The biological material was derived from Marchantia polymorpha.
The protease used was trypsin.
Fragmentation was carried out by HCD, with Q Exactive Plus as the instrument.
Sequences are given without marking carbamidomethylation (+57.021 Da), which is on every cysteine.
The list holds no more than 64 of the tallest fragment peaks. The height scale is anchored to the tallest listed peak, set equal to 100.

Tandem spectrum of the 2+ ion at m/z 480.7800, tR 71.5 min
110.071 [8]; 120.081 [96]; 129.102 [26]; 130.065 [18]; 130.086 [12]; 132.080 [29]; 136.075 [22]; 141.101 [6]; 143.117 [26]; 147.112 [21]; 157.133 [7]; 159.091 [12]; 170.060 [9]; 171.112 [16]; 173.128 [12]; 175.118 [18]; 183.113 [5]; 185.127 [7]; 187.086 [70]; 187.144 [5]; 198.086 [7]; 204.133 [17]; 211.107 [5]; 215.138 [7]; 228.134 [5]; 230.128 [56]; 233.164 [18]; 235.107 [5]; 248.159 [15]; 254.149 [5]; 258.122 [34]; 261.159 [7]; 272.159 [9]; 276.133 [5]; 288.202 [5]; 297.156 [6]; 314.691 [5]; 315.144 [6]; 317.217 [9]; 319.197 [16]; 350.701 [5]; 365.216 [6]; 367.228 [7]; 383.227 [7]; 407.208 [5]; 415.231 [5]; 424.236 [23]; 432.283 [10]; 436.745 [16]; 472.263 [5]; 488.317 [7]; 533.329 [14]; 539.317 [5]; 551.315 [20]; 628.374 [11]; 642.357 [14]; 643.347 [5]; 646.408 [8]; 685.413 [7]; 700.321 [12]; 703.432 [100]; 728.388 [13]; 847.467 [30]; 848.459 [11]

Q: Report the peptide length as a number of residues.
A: A total of 9 residues.

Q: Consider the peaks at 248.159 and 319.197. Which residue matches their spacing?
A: A difference of 71.038 is observed; it matches alanine (A), residue mass 71.037.

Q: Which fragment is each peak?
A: 147.11 -> y1 +K | 248.16 -> y2 +T | 319.20 -> y3 +A | 432.28 -> y4 +I | 533.33 -> y5 +T | 646.41 -> y6 +L | 703.43 -> y7 +G | 258.12 -> b2 +AW | 315.14 -> b3 +G | 642.36 -> b6 +LTI | 129.10 -> y1-H2O | 130.09 -> y1-NH3 | 685.41 -> y7-H2O | 436.75 -> y8-NH3^2+ | 230.13 -> a2 | 472.26 -> p-NH3^2+ | 254.15 -> internal GLT-H2O | 272.16 -> internal GLT | 159.09 -> immonium W

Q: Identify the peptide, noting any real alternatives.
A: AWGLTIATK (firm)

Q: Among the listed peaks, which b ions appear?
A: b2, b3 and b6.

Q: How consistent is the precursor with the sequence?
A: The theoretical m/z is 480.7793, which gives an error of +1.5 ppm.